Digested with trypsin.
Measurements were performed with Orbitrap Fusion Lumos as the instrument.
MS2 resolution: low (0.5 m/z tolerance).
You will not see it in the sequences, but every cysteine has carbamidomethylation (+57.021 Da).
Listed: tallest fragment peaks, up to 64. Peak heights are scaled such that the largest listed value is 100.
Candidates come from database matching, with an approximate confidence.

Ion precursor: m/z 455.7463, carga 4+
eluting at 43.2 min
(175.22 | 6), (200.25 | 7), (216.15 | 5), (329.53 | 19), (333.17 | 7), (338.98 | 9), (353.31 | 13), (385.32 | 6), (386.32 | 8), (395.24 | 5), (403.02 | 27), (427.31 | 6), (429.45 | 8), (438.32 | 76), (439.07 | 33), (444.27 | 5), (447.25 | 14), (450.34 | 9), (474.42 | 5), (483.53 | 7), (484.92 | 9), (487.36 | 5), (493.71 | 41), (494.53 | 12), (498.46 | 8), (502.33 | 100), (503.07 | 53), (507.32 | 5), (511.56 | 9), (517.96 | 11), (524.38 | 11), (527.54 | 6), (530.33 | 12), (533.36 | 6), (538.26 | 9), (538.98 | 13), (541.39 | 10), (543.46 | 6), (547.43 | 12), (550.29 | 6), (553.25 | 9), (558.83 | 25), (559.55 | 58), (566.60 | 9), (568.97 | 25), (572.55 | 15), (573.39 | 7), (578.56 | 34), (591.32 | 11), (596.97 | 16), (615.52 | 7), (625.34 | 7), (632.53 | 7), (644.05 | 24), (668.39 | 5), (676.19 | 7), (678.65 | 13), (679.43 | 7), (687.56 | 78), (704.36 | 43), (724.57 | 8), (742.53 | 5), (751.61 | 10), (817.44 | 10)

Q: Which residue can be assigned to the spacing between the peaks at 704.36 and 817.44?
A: The distance between the peaks is 113.08, which fits the residue mass of leucine or isoleucine (L/I), 113.08.

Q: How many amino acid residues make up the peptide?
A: Length: 18 residues.

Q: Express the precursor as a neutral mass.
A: M = (m/z − 1.00728) × 4 = 1818.956 Da.

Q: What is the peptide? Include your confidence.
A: SGSSKSGLLQAVSRESAR, probability 0.99

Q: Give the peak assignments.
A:
175.22 → y_1
333.17 → y_3
403.02 → y_7^2
438.32 → y_8^2
444.27 → y_4-H2O
447.25 → b_5
502.33 → y_9^2
578.56 → y_17^3
591.32 → b_7
615.52 → y_11^2
644.05 → y_12^2
687.56 → y_13^2
704.36 → b_8
751.61 → y_14^2
817.44 → b_9